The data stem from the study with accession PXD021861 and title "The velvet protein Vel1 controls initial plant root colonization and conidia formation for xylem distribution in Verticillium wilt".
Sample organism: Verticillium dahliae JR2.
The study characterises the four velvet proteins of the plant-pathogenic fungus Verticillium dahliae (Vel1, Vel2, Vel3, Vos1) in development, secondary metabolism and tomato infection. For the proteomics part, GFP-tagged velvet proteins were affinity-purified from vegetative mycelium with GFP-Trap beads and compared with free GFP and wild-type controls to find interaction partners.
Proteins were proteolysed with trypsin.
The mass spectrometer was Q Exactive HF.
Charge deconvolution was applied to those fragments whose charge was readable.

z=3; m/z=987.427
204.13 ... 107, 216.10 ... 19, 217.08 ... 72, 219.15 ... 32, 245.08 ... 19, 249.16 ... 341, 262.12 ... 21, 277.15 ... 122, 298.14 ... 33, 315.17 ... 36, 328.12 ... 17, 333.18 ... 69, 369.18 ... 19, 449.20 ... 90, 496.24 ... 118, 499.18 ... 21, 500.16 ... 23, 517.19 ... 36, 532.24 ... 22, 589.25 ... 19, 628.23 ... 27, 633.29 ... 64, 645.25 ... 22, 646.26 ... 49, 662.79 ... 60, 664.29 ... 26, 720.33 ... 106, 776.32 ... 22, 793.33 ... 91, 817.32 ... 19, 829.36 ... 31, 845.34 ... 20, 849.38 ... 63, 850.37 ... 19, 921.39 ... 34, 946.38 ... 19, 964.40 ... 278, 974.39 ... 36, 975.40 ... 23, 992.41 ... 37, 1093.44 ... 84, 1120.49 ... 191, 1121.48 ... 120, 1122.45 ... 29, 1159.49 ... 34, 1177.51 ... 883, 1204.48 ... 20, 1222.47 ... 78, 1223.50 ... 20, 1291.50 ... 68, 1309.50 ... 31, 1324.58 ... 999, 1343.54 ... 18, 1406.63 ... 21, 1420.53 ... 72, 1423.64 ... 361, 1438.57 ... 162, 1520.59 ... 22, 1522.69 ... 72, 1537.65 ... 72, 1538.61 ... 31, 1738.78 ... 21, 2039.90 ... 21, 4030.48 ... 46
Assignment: YLGDTNEQGDESEVVFGGVDESHYEGK - 0.99
Modified residues: none; Bonds covered: 21 of 26; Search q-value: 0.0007; Taxon: Verticillium dahliae; Measured neutral mass: 2959.259 Da; Peptide ends: one end was not made by the enzyme; Order taken from the database: Y1-L2, G3-D4, T5-N6, G9-D10, G26-K27
Interpreted peaks: 1324.58 y12, 1177.51 y11, 1423.64 y13, 249.16 a2, 964.40 y8, 1120.49 y10, 1438.57 b13, 277.15 b2, 496.24 y4, 204.13 y2, 720.33 y6, 793.33 b7, 449.20 b4, 1093.44 b10, 1222.47 b11, 1420.53 b13-H2O, 1522.69 y14, 1537.65 b14, 217.08 int(DT), 333.18 y3, 1291.50 b12-H2O, 633.29 y5, 849.38 y7, 662.79 y12++, 315.17 y3-H2O, 1159.49 y11-H2O, 921.39 b8, 1309.50 b12, 664.29 b6, 532.24 y9++, 1520.59 b14-NH3, 776.32 b7-NH3, 1406.63 y13-NH3, 262.12 int(FGG), 2039.90 y19, 1738.78 y16, 1204.48 b11-H2O, 245.08 int(DE), 216.10 int(TN), 589.25 y11++, 946.38 y8-H2O